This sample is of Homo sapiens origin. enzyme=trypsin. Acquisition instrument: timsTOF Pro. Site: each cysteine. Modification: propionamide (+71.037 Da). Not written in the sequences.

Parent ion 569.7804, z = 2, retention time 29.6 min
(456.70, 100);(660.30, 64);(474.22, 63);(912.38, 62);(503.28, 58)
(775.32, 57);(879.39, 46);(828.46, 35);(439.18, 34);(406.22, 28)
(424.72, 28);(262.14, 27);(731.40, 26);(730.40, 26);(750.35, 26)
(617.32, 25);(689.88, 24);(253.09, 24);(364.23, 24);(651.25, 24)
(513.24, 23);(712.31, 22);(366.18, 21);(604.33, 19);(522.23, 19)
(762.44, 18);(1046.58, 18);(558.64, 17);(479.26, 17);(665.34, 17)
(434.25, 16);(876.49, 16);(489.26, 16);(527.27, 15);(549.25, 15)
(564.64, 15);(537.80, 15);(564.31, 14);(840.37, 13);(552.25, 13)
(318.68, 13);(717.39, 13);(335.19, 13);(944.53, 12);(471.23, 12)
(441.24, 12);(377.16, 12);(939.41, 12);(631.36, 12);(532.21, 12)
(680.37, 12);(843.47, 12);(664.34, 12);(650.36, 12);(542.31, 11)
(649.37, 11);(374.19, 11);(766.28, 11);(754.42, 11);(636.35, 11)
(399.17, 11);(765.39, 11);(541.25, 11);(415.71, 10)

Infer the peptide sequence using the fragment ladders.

A precursor at m/z 569.7804 with charge 2+ means a neutral mass of 1137.546 Da.

y ions in order from the C-terminus, measured from water plus a proton (19.018):
y2 262.14: +243.12 = possibly D + K, or R + S (order not shown)
y3 377.16: +115.02 = D
y4 474.22: +97.06 = P
y5 660.30: +186.08 = W
y6 775.32: +115.02 = D
y7 912.38: +137.06 = H
The gap from the last y ion to the whole peptide (MH+) is 226.17, which corresponds to a gap consistent with L/I + L/I

The b-ion series, read from the N-terminus, with a start of 1.007 (one proton):
b? 364.23: +363.22 = an unread stretch
b? 479.26: +115.03 = D
b? 665.34: +186.08 = W

So far the sequence reads <226.17>HDWPD<243.12>, with masses in place of the unread parts.

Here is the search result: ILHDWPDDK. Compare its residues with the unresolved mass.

IL weighs 226.168, for the gap of 226.17.
DK weighs 243.122, for the gap of 243.12.
Whole peptide: calculated 1137.545 Da, measured 1137.546.

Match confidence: 0.99
Fragment ions: {"y2": 262.14, "y3": 377.16, "y4": 474.22, "y5": 660.30, "y6": 775.32, "y7": 912.38, "y7²⁺": 456.70, "y8²⁺": 513.24, "b3": 364.23, "b4": 479.26, "b5": 665.34, "int. LHD": 366.18, "int. HDW": 439.18}